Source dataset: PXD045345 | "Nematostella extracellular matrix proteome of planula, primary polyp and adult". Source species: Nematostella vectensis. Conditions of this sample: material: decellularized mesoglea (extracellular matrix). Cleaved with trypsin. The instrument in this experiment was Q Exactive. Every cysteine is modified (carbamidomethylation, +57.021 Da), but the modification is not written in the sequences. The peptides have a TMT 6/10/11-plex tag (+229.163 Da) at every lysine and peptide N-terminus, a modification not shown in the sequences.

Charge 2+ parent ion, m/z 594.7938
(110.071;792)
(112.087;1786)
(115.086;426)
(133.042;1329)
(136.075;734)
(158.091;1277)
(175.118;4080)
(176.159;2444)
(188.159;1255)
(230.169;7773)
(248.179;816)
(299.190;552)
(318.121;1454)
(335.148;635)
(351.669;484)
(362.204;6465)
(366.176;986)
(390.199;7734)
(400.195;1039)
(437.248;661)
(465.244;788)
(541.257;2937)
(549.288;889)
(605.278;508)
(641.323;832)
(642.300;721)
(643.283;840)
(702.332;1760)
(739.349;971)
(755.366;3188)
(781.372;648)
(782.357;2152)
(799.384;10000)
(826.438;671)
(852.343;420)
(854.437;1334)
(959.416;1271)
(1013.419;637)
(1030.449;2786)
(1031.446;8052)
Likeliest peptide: CPPGNVCR (confident, 99%)
Modified residues: only the fixed ones
Elemental formula: C45[13C]4H82N15[15N]O14S2
Precursor error: -1.0 ppm
Explained intensity: 67%
Backbone bonds with an ion: 7 of 7
Observed mass: 1187.573 Da
Cleavage: one end was not made by the enzyme
Interpreted peaks: 112.087 is imm(R-NH3), 133.042 is imm(C(cam)), 158.091 is y1-NH3, 175.118 is y1, 230.169 is cleaved tag, 318.121 is y2-NH3, 335.148 is y2, 351.669 is y6++, 362.204 is a1, 366.176 is int PPGN, 390.199 is b1, 400.195 is y7++, 465.244 is int PPGNV, 605.278 is y5, 641.323 is b4, 702.332 is y6, 755.366 is b5, 782.357 is y7-NH3, 799.384 is y7, 826.438 is a6, 854.437 is b6